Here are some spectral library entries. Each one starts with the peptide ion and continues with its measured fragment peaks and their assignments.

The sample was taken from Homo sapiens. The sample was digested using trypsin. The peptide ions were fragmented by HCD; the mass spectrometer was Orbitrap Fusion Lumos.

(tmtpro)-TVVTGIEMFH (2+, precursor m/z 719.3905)
110.071,0.11 (imm(H));
120.081,0.05 (imm(F));
136.076,0.04;
156.072,0.02;
156.077,0.28 (y1);
178.406,1.00;
178.412,0.44;
178.416,0.05;
198.005,0.01;
199.790,0.01;
213.665,0.01;
217.478,0.01;
218.029,0.01;
226.119,0.01;
226.699,0.01;
230.170,0.02;
250.328,0.01;
285.123,0.01;
285.135,0.03 (y2-H2O);
292.129,0.03;
303.146,0.06 (y2);
372.733,0.04;
387.976,0.01;
406.261,0.02 (b1);
434.186,0.03 (y3);
438.279,0.01;
442.273,0.02;
451.322,0.01;
461.608,0.03;
468.543,0.01;
504.812,0.02;
505.331,0.05 (b2);
508.336,0.01;
516.694,0.01;
544.303,0.02;
550.241,0.01;
563.315,0.01;
600.333,0.02;
600.668,0.02;
604.400,0.07 (b3);
634.886,0.02;
641.149,0.01;
642.119,0.01;
663.397,0.02;
692.408,0.02;
705.449,0.04 (b4);
744.456,0.01 (b5-H2O);
762.469,0.11 (b5);
767.389,0.01;
816.448,0.01;
875.552,0.03 (b6);
876.556,0.05;
929.171,0.02;
948.469,0.01;
1000.579,0.01;
1004.596,0.08 (b7);
1005.598,0.16;
1026.678,0.01;
1135.640,0.02 (b8);
1136.638,0.08;
1147.381,0.02;
1215.813,0.01;
1255.712,0.02;
1444.449,0.02
Posterior probability: 0.99

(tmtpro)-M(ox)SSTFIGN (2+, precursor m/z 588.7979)
120.081,0.93 (imm(F));
149.459,0.06;
149.468,0.06;
149.478,0.07;
149.483,0.06;
149.488,0.07;
149.493,0.10;
149.498,0.07;
149.503,0.11;
149.508,0.07;
149.513,0.15;
149.518,0.17;
149.523,0.22;
149.528,0.34;
149.533,0.24;
149.538,0.61;
149.543,0.88;
149.549,0.53;
149.554,0.27;
149.559,0.35;
149.564,0.21;
149.569,0.19;
149.574,0.13;
149.579,0.08;
149.584,0.11;
149.589,0.07;
149.594,0.10;
149.599,0.06;
149.603,0.07;
149.609,0.06;
149.618,0.06;
149.628,0.06;
153.066,0.16;
173.056,0.61 (y2-NH3);
178.407,0.43;
190.082,0.49 (y2);
221.129,0.06;
233.165,0.16;
270.145,0.06;
295.650,0.09;
303.167,0.12 (y3);
346.174,0.13;
355.180,0.15;
405.711,0.13;
452.251,0.19 (b1);
539.283,0.34 (b2);
626.315,0.22 (b3);
645.353,0.14;
663.364,0.23 (b4-CH4SO);
683.336,0.09;
699.367,0.09 (a4);
709.352,0.72 (b4-H2O);
727.362,0.97 (b4);
782.437,0.20;
792.423,0.14;
810.432,0.38 (b5-CH4SO);
830.405,0.06;
846.435,0.32 (a5);
856.420,0.23 (b5-H2O);
874.430,1.00 (b5);
895.521,0.06;
923.516,0.13 (b6-CH4SO);
980.537,0.06 (b7-CH4SO);
987.514,0.11 (b6)
Posterior probability: 0.99

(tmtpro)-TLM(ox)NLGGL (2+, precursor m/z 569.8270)
120.081,0.03;
143.118,0.06;
149.527,0.05;
149.530,0.04;
149.536,0.06;
149.539,0.12;
149.543,0.14;
149.547,0.12;
149.550,0.06;
149.556,0.04;
149.559,0.05;
171.113,0.03 (y2-H2O);
178.410,0.18;
189.123,0.13 (y2);
200.139,0.08;
228.134,0.08 (y3-H2O);
230.170,0.04;
246.145,0.08 (y3);
262.086,0.12 (int M(ox)N);
303.174,0.03;
305.215,0.05 (tag ion);
324.689,0.06;
330.148,0.03;
333.695,0.44;
344.720,0.04;
356.676,0.04;
358.717,0.26;
368.206,0.04;
375.170,0.03 (int LM(ox)N);
381.711,0.03;
390.716,0.12;
392.749,0.14;
406.262,0.22 (b1);
406.746,0.06;
415.259,0.06;
424.748,0.06;
435.257,0.05;
438.745,0.04;
447.258,0.07;
451.320,0.12;
467.256,0.04;
491.352,0.04 (a2);
501.336,0.06 (b2-H2O);
519.347,0.84 (b2);
529.315,0.03;
534.267,0.12;
548.327,0.04;
598.389,0.19;
602.384,0.11 (b3-CH4SO);
633.336,0.10;
666.382,0.65 (b3);
688.432,0.05;
716.426,0.28 (b4-CH4SO);
732.403,0.04;
752.430,0.10 (a4);
780.424,1.00 (b4);
801.515,0.03;
829.510,0.05 (b5-CH4SO);
865.513,0.05 (a5);
872.461,0.05;
886.531,0.04 (b6-CH4SO);
893.508,0.07 (b5);
950.530,0.03 (b6);
1007.551,0.05 (b7)
Posterior probability: 0.99